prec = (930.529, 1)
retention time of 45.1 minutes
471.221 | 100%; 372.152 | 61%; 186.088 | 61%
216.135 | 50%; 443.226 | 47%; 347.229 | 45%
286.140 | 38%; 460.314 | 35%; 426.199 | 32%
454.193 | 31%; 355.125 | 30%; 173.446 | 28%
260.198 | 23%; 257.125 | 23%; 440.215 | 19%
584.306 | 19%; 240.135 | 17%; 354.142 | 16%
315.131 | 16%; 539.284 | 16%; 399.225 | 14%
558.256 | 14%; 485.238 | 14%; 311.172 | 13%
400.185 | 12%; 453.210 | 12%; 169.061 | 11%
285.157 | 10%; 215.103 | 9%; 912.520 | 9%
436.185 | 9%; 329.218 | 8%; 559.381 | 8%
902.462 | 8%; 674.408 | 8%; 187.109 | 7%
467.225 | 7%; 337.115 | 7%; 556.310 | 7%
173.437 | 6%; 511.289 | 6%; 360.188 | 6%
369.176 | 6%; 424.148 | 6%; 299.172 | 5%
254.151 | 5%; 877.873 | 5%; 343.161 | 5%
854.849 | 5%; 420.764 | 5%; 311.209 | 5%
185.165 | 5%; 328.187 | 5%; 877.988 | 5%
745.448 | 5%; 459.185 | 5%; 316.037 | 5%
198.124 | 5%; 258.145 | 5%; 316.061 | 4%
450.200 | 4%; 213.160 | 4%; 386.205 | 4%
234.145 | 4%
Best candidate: GQADVISKL [99%]
PTMs: none | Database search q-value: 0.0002 | From protein: Sodium/hydrogen exchanger 8 (SLC9A8, Q9Y2E8) | Protein positions: 177-185 | Taxon: Homo sapiens | Observed mass: 929.522 Da
Peak assignments: y2 (260.20), y3 (347.23), y4 (460.31), y5 (559.38), y6 (674.41), y7 (745.45), b2 (186.09), b3 (257.13), b4 (372.15), b5 (471.22), b6 (584.31), y3-H2O (329.22), b4-H2O (354.14), b4-NH3 (355.13), b5-H2O (453.21), b5-NH3 (454.19), a5 (443.23), a6 (556.31), precursor-H2O (912.52), int. VI-CO (185.17), int. DV-CO (187.11), int. SK-H2O (198.12), int. VI (213.16), int. DV (215.10), int. SK (216.14), int. ADV (286.14), int. QAD (315.13), int. DVI (328.19), int. ADVI (399.23)

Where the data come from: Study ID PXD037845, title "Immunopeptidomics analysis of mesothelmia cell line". The sample originates from Homo sapiens. Was there a digestion step? No, the peptides were measured without protease treatment. Spectra from Orbitrap Fusion.